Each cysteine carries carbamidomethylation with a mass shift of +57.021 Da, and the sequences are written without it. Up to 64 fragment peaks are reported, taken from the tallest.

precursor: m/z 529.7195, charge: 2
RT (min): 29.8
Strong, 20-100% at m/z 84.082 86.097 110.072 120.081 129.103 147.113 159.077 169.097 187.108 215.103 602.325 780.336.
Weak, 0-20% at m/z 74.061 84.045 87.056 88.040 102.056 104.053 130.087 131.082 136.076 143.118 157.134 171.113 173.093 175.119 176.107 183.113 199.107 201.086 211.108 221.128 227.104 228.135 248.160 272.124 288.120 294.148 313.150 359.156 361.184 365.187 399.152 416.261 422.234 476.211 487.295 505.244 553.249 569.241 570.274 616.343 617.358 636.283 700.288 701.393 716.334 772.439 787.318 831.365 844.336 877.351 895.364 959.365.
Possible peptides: {"VDGSMGM[+15.9949]AM[+15.9949]K": "toss-up", "VDGSM[+15.9949]GMAM[+15.9949]K": "toss-up"}
The peaks do not settle the modification site.
Protein: Sterol-binding domain protein (Pden_1830, A1B333)
Taxon: Paracoccus denitrificans
Neutral mass: 1057.424 Da
Fragment ions, taking the likeliest candidate: 84.082 is immonium K-NH3, 88.040 is immonium D, 104.053 is immonium M, 129.103 is y1-H2O+, 130.087 is y1-NH3+, 147.113 is y1+, 187.108 is a2+, 215.103 is b2+, 272.124 is b3+, 294.148 is y2+, 359.156 is b4+, 365.187 is y3+, 505.244 is y5-CH4SO+, 569.241 is y5+, 636.283 is y6-CH4SO+, 700.288 is y6+, 780.336 is y8-CH4SO+, 787.318 is y7+, 844.336 is y8+, 895.364 is y9-CH4SO+, 959.365 is y9+
Probable second peptide in the scan: SAEAVADGLAR, 2+, precursor 530.27. Ions: 159.077 is b2+, 175.119 is y1+, 288.120 is b3+, 416.261 is y4+, 602.325 is y6+, 701.393 is y7+

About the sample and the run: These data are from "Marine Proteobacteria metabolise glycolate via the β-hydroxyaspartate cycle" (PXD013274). The sample is from Paracoccus denitrificans PD1222. Sample details: strain: PD1222; material: cells; time: mid-exponential phase; extract: SDS lysate, tryptic peptides (SP3). Cleavage enzyme: trypsin. Measured on Q Exactive.